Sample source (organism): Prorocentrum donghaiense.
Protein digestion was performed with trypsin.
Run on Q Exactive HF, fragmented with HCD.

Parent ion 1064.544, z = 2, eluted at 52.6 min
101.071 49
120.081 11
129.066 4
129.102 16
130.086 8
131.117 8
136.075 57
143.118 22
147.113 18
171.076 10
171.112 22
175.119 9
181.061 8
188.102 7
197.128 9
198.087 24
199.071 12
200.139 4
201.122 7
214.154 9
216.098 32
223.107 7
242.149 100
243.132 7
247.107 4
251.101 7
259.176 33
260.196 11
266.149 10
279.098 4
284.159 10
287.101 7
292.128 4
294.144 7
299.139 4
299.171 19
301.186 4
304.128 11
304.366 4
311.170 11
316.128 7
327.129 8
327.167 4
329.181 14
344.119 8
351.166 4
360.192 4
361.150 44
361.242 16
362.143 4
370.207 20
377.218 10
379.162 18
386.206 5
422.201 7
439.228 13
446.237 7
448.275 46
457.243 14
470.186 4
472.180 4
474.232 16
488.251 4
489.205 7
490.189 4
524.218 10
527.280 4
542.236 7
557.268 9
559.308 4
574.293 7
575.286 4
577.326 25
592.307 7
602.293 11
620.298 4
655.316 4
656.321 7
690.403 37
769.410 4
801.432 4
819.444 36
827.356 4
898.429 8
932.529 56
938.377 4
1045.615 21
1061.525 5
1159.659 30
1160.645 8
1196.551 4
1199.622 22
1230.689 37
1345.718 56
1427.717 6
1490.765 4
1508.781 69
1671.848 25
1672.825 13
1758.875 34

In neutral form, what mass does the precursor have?
Neutral mass: 2127.073 Da; formula: (m/z − 1.00728) × 2.

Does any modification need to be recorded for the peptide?
Modifications to report: none.

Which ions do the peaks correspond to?
147.113 = y1 | 260.196 = y2 | 361.242 = y3 | 448.275 = y4 | 690.403 = y6 | 819.444 = y7 | 932.529 = y8 | 1045.615 = y9 | 1159.659 = y10 | 1230.689 = y11 | 1345.718 = y12 | 1508.781 = y13 | 1671.848 = y14 | 1758.875 = y15 | 129.066 = b2 | 242.149 = b3 | 370.207 = b4 | 457.243 = b5 | 620.298 = b6 | 1196.551 = b11 | 129.102 = y1-18 | 130.086 = y1-17 | 559.308 = y5-18 | 801.432 = y7-18 | 1490.765 = y13-18 | 439.228 = b5-18 | 602.293 = b6-18 | 101.071 = a2 | 214.154 = a3 | 592.307 = a6 | 143.118 = int GI-28 | 171.112 = int GI | 188.102 = int QS-28 | 198.087 = int QS-18 | 216.098 = int QS | 223.107 = int SY-28 | 243.132 = int LE | 251.101 = int SY | 279.098 = int YD | 299.171 = int GIQ | 311.170 = int IQS-18 | 329.181 = int IQS | 361.150 = int QSY-18 | 379.162 = int QSY | 136.075 = imm(Y)

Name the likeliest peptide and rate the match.
1) AGIQSYYDANILELESTIK, confident, 99%

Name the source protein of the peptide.
AAA+ ATPase domain-containing protein (PCOR1329_LOCUS61818, A0ABN9VZQ6, Prorocentrum cordatum), residues 8 to 26 (shared; other genes: 1).

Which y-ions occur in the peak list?
y1, y2, y3, y4, y6, y7, y8, y9, y10, y11, y12, y13, y14 and y15.

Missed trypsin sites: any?
None were missed.

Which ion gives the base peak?
The peak at m/z 242.149 belongs to b3, i.e. the first 3 residues (AGI), charge 1+.